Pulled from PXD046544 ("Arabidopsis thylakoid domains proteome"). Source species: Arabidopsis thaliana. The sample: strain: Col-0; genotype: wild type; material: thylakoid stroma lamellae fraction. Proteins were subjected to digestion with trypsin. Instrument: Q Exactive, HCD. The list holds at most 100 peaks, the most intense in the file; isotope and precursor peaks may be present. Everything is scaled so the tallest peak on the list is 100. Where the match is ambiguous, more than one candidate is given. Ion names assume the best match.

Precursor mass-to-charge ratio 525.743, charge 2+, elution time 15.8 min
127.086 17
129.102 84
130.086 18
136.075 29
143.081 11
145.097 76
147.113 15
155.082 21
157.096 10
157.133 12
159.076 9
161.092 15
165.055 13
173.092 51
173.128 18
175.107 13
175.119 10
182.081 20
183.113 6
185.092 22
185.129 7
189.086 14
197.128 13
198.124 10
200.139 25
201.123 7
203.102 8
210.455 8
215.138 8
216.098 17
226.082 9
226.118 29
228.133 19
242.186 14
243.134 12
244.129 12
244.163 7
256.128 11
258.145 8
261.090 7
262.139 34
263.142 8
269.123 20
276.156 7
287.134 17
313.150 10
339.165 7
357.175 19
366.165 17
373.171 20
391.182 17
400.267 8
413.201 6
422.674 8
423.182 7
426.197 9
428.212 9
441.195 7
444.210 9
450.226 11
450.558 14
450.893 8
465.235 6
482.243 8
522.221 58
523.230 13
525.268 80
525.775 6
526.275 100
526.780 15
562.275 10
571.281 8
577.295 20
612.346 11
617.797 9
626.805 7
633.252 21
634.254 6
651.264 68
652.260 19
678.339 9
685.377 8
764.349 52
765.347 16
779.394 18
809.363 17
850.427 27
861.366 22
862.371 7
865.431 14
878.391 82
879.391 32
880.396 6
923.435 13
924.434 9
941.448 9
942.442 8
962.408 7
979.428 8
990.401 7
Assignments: 147.113 is y1 +K | 262.139 is y2 +S(+27.99) | 391.182 is y3 +E | 522.221 is y4 +M | 651.264 is y5 +E | 764.349 is y6 +L | 878.391 is y7 +N | 173.092 is b2 +AT | 287.134 is b3 +N | 129.102 is y1-H2O | 130.086 is y1-NH3 | 244.129 is y2-H2O | 373.171 is y3-H2O | 633.252 is y5-H2O | 861.366 is y7-NH3 | 962.408 is y8-NH3 | 155.082 is b2-H2O | 269.123 is b3-H2O | 145.097 is a2 | 339.165 is internal NLE-H2O | 357.175 is internal NLE | 263.142 is y2 13C | 634.254 is y5-H2O 13C | 765.347 is y6 13C | 862.371 is y7-NH3 13C | 879.391 is y7 13C | 880.396 is y7 13C2
Interpretation: ATNLEMES(+27.99)K
Posterior probability: 90%
Other contenders: none close
PTMs: formylation on S8
Calculated mass: 1049.4699 Da
Protein's organism: Arabidopsis thaliana
Neutral mass: 1049.471 Da
Order not shown by the fragments: A1-T2